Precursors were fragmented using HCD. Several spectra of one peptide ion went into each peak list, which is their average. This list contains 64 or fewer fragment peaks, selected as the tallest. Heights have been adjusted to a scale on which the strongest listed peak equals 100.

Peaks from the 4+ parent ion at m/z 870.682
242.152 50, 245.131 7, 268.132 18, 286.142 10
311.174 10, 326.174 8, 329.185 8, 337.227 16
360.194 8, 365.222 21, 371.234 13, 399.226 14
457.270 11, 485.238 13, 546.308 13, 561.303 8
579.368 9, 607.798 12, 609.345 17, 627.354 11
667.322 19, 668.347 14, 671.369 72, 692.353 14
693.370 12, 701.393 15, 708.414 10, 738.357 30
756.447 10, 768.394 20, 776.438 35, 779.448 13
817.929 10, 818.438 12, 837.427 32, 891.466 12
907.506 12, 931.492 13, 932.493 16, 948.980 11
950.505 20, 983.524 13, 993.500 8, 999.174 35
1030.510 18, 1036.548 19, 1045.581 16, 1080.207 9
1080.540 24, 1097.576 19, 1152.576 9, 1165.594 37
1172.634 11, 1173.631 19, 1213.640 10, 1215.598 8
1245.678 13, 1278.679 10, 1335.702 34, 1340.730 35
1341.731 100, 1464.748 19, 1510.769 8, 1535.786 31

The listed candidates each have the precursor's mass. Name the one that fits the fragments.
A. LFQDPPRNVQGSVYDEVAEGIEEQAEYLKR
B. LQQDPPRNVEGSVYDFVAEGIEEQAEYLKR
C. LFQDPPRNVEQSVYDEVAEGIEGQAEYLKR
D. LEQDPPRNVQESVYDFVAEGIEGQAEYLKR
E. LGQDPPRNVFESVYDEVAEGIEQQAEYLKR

(B)

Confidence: very strong
Annotation:
242.152 b(2)
1165.594 y(9)
999.174 y(26)(3+)
1335.702 y(11)
1535.786 y(13)
1080.540 y(28)(3+) M+1
768.394 y(13)(2+)
1464.748 y(12)
1036.548 y(8)
268.132 int VEG-H2O
1030.510 y(17)(2+)
932.493 b(8)-H2O M+1
668.347 y(11)(2+)
779.448 y(6)
931.492 b(8)-H2O
485.238 b(4)
818.438 y(14)(2+) M+1
907.506 y(7)
891.466 y(15)(2+)
693.370 int PPRNVE
948.980 y(16)(2+)
286.142 int VEG
708.414 y(5)
1278.679 y(10)
817.929 y(14)(2+)
579.368 y(4)
1080.207 y(28)(3+)